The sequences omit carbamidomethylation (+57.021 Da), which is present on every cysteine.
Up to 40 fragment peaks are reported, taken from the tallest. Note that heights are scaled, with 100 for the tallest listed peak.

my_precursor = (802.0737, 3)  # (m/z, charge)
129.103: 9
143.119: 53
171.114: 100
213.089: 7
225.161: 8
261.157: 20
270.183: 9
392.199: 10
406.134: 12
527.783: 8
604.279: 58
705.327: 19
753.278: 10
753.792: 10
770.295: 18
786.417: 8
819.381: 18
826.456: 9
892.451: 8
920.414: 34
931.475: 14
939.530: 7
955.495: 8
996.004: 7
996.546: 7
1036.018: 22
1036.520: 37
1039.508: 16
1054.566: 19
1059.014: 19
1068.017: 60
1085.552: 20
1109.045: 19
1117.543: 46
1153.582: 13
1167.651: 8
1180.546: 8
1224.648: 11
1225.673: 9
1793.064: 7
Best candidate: VAVGSESRPLIDLM[+15.9949]TNTPDMNK
Certainty: almost certain, 99%
Monoisotopic mass: 2403.1774 Da
Error: +9.1 ppm
Share of listed intensity explained: 82%
Order not shown by the fragments: V1-A2, S7-R8, P9-L10, I11-D12, L13-M14, P18-D19, N21-K22
Marked peaks:
| m/z | ion |
|---|---|
| 129.103 | y1-H2O |
| 143.119 | a2 |
| 171.114 | b2 |
| 213.089 | PD internal |
| 261.157 | y2 |
| 270.183 | b3 |
| 392.199 | y3 |
| 604.279 | y5 |
| 705.327 | y6 |
| 786.417 | b8 |
| 819.381 | y7 |
| 892.451 | b17-NH3++ |
| 920.414 | y8 |
| 931.475 | y16++ |
| 996.004 | y17++ |
| 996.546 | b10 |
| 1036.018 | y19-CH4SO++ |
| 1036.520 | y19-CH4SO++ iso1 |
| 1039.508 | y18++ |
| 1059.014 | y19-H2O++ |
| 1068.017 | y19++ |
| 1085.552 | y20-CH4SO++ |
| 1109.045 | y20-NH3++ |
| 1117.543 | y20++ |
| 1180.546 | y10 |
| 1224.648 | b12 |

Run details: Source organism: Homo sapiens. Fragmented using HCD.